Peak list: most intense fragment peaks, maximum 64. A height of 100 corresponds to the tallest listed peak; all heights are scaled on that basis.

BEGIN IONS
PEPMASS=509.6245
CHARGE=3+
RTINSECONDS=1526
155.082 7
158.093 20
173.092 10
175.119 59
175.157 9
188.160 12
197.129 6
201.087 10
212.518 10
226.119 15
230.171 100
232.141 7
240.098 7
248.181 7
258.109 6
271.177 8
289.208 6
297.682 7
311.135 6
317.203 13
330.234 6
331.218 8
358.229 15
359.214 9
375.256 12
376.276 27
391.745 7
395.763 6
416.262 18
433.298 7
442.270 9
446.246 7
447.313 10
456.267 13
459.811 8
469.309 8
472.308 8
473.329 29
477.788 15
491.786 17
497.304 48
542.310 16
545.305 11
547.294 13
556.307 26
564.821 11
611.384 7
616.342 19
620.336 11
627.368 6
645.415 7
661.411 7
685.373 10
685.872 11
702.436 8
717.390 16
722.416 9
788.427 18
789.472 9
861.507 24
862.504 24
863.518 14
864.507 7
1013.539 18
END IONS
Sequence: [+229.1629]-QRPQATAEQIR [99%]
Bond coverage: 10 of 10 | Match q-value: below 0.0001 | Residues whose order the peaks leave open: none
Peak identities:
158.093,y1-NH3
175.119,y1
230.171,whole tag
271.177,y2-NH3
297.682,b3-NH3^2+
330.234,a1
358.229,b1
416.262,y3
456.267,b6^2+
491.786,b7^2+
497.304,b2-NH3
545.305,y4
556.307,b8^2+
611.384,b3
616.342,y5
620.336,b9^2+
717.390,y6
722.416,b4-NH3
788.427,y7
1013.539,y9

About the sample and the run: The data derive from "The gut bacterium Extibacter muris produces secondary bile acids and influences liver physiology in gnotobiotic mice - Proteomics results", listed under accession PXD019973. This one is from Mus musculus. Recorded for this sample: material: liver. The protein sample was treated with trypsin for digestion. Spectrometer: Q Exactive HF.